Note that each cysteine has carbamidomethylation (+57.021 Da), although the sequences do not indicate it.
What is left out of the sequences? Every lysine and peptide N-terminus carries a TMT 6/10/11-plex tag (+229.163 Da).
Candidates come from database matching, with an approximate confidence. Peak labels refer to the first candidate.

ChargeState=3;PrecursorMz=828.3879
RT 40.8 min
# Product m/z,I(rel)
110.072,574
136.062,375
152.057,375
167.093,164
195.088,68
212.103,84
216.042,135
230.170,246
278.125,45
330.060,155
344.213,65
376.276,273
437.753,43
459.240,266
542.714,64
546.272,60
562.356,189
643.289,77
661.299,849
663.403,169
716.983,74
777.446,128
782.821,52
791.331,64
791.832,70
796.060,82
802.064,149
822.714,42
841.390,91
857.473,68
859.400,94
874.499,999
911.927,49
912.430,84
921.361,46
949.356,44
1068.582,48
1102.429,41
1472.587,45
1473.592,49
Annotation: 376.276 = y(1) | 562.356 = y(2) | 663.403 = y(3) | 777.446 = y(4) | 874.499 = y(5) | 437.753 = y(5)++ | 1068.582 = y(7) | 911.927 = y(13)++ | 344.213 = b(1) | 459.240 = b(2) | 546.272 = b(3) | 661.299 = b(4) | 859.400 = b(6) | 1102.429 = b(7) | 1472.587 = b(11) | 857.473 = y(5)-NH3 | 643.289 = b(4)-H2O | 841.390 = b(6)-H2O | 822.714 = prec-NH3+++ | 167.093 = internal GH-CO | 195.088 = internal GH | 212.103 = internal PN | 110.072 = Imm-H | 216.042 = Imm-Y(ph) | 230.170 = whole tag | 912.430 = y(13)++ 13C | 1473.592 = b(11) 13C
Candidate: NDSDPTY[Phospho]GQQGHPNTWK, very high, 99%
Mods: phosphorylation on Y7
Formula: C99[13C]8H158N27[15N]2O37P
Theoretical neutral mass: 2482.1320 Da
Error: +4.0 ppm
Backbone bonds with an ion: 13 of 16
Protein: Lipoma-preferred partner (LPP, Q93052)
Measured neutral mass: 2482.142 Da

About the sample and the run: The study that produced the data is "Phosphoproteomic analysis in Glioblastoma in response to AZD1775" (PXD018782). The sample material stems from Homo sapiens. Experimental condition: strain: patient-derived xenograft line GBM22; material: glioblastoma xenograft tumour tissue; health: glioblastoma; method: TMT6plex labelling. Digestion protease: trypsin. Fragmentation was carried out by HCD.